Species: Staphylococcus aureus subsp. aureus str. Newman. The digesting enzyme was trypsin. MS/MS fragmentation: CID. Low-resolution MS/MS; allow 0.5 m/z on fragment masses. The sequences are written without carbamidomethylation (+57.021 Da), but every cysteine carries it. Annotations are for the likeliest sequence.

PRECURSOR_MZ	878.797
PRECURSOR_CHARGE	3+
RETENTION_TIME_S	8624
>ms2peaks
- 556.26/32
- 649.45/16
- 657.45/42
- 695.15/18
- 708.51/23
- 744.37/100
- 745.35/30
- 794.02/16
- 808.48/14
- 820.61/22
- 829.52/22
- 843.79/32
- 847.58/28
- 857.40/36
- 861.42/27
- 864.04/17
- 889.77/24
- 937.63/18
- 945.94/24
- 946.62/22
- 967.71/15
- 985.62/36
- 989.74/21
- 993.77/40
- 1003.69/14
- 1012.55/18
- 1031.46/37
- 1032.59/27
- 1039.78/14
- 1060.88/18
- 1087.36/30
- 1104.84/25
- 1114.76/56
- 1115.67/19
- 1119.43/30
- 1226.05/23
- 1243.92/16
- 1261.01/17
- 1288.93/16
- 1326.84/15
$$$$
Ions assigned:
556.26  y4
657.45  y5 +T
744.37  y6 +S
857.40  y7 +L
985.62  y8 +Q
993.77  y17++
649.45  b6
847.58  b8 +PT
889.77  b16++
945.94  b17++ +L
989.74  b18++ +S
1104.84  b20++ +TE
1226.05  b22++ +IE
829.52  b8-H2O
1114.76  y9 or y19++
745.35  y6 M+1
Possible peptides:
1) VK[+8.0142]NGLEPTEVANFLEQLSTEIER[+10.0083] - almost certain, 99%
Calculated monoisotopic mass: 2633.3667 Da | Matched intensity: 53% | Protein match: Uncharacterized protein (NWMN_1102, A0A0H3KFX5) | Residues: 16-38 | Taxon: Staphylococcus aureus | Observed mass: 2633.369 Da | Order not shown by the fragments: V1-E6, P7-T8, E9-E15, I21-E22